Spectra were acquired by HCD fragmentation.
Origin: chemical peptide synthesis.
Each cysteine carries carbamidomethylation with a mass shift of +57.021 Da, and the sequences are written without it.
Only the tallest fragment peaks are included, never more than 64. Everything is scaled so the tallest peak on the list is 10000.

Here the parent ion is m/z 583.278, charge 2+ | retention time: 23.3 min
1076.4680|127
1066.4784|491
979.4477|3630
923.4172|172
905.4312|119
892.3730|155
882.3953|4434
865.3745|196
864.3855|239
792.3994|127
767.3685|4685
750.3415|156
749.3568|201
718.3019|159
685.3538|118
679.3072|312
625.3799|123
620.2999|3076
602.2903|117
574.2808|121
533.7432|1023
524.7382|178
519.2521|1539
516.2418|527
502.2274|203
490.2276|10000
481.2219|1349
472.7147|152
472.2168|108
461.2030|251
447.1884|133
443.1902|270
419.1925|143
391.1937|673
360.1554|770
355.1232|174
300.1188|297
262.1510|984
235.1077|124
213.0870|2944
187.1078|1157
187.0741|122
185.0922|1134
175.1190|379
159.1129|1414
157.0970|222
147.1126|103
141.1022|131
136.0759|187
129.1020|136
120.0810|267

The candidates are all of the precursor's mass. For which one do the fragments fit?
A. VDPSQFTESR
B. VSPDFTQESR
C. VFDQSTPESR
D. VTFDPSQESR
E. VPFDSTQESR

Answer: B, VSPDFTQESR. Matched b and y ions per candidate: 6 for A, 12 for B, 6 for C, 6 for D and 7 for E.

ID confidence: confident, 99%
Ions assigned: 120.0810 immonium F; 157.0970 int(SP-CO); 159.1129 a2; 175.1190 y1; 185.0922 int(SP); 187.1078 b2; 213.0870 int(PD); 262.1510 y2; 300.1188 int(SPD); 360.1554 int(PDF); 391.1937 y3; 447.1884 int(SPDF); 461.2030 int(PDFT); 481.2219 y8-H2O^2; 490.2276 y8^2; 502.2274 y4-NH3; 519.2521 y4; 524.7382 y9-H2O^2; 533.7432 y9^2; 602.2903 y5-H2O; 620.2999 y5; 718.3019 int(PDFTQE); 749.3568 y6-H2O; 750.3415 y6-NH3; 767.3685 y6; 864.3855 y7-H2O; 865.3745 y7-NH3; 882.3953 y7; 979.4477 y8; 1066.4784 y9